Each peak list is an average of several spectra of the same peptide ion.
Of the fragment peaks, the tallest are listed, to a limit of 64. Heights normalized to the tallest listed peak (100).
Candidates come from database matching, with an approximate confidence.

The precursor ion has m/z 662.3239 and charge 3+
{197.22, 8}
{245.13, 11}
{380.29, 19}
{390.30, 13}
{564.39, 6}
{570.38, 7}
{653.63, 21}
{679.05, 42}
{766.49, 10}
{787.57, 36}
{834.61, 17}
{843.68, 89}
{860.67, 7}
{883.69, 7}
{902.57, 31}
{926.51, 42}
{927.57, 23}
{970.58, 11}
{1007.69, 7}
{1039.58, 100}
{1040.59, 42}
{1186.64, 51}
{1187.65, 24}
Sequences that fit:
  LSVSEISDDHDGGLVASQR [highly likely]
Explained intensity: 59%
Peaks accounted for: 1039.58 (y10), 843.68 (y16++), 679.05 (y13++), 1040.59 (y10 isotope), 787.57 (y8), 902.57 (y9), 834.61 (y16-H2O++), 390.30 (y3)

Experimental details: Sample: Zea mays. Precursor fragmentation: HCD. The fragment scans are low resolution (about ±0.5 m/z).